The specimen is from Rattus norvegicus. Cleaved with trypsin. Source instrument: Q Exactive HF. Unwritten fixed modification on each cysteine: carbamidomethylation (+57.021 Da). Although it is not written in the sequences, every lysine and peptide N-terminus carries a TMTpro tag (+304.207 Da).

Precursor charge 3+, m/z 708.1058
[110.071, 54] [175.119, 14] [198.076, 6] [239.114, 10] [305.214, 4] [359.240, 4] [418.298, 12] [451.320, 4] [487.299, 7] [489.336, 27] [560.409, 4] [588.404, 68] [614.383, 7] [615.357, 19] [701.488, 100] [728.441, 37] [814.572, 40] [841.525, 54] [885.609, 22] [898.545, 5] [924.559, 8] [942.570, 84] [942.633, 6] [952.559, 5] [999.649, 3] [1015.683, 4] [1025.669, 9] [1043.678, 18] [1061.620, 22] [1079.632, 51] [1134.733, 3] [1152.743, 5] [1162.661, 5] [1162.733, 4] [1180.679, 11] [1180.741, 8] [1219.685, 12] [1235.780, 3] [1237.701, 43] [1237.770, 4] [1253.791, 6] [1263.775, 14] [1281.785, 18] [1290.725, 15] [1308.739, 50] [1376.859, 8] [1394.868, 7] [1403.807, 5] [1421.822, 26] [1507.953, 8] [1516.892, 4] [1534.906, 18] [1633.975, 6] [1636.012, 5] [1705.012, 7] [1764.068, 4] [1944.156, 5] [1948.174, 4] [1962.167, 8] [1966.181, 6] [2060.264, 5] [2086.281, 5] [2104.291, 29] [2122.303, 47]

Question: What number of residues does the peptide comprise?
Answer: Number of residues: 17.

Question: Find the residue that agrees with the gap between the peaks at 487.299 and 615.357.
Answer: The step is 128.058; glutamine (Q) has residue mass 128.059 and matches it.

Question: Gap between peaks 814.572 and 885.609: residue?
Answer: They sit 71.037 apart, and that matches alanine (A) (residue mass 71.037).

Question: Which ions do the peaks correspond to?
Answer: 175.12 = y1 | 359.24 = y3 | 487.30 = y4 | 615.36 = y5 | 728.44 = y6 | 841.53 = y7 | 942.57 = y8 | 1079.63 = y9 | 1180.68 = y10 | 1237.70 = y11 | 1308.74 = y12 | 1421.82 = y13 | 1534.91 = y14 | 1633.98 = y15 | 1705.01 = y16 | 418.30 = b1 | 489.34 = b2 | 588.40 = b3 | 701.49 = b4 | 814.57 = b5 | 885.61 = b6 | 942.63 = b7 | 1043.68 = b8 | 1180.74 = b9 | 1281.79 = b10 | 1394.87 = b11 | 1507.95 = b12 | 1636.01 = b13 | 1764.07 = b14 | 924.56 = y8-H2O | 1061.62 = y9-H2O | 1162.66 = y10-H2O | 1219.69 = y11-H2O | 1290.73 = y12-H2O | 1403.81 = y13-H2O | 1516.89 = y14-H2O | 1025.67 = b8-H2O | 1162.73 = b9-H2O | 1263.78 = b10-H2O | 1376.86 = b11-H2O | 560.41 = a3 | 1015.68 = a8 | 1152.74 = a9 | 1253.79 = a10 | 2122.30 = parent | 239.11 = internal TH | 110.07 = imm H | 305.21 = tag ion

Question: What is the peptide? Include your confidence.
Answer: LAVLLAGTHTLLQQALR
Posterior probability: 99%